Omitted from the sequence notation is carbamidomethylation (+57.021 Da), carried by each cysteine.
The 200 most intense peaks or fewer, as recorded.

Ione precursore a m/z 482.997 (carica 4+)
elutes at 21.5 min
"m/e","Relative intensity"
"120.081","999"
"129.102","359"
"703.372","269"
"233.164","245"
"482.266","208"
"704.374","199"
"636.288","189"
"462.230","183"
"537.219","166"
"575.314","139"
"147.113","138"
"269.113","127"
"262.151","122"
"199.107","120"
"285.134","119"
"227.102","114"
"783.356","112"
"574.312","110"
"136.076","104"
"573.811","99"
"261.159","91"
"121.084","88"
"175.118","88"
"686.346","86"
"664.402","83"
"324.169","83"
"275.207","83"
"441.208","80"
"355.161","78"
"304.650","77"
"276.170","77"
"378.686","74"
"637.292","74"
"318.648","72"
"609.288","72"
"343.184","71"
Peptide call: FHHDVFPEQQELFKK [99%]
Molecular formula: C91H129N23O24 | Monoisotopic mass: 1927.9581 Da | Share of listed intensity explained: 66% | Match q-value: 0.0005 | Residues whose order the peaks leave open: F1-H2, H3-D4, P7-Q10, E11-F13
Identified fragments:
120.081: immonium F
121.084: immonium F iso1
129.102: y1-H2O
147.113: y1
199.107: int(PE-CO)
227.102: int(PE)
233.164: int(LF-CO)
261.159: int(LF)
269.113: b4²⁺
275.207: y2
276.170: int(FK)
285.134: b2
318.648: b5²⁺
355.161: int(PEQ)
537.219: b4
573.811: y9²⁺
574.312: y9²⁺ iso1
636.288: b5
637.292: b5 iso1
664.402: y5
783.356: b6

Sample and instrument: Metaproteomic analysis of biological traces recovered from historical garments to identify proteins from humans, microbes and other organisms. Thirteen textile samples were analysed. Sample conditions: material: biological traces on historical clothing; extract: SDS-PAGE single band, trypsin digest. Enzymatic digestion was performed using trypsin. Measurements were performed with Orbitrap Astral as the instrument.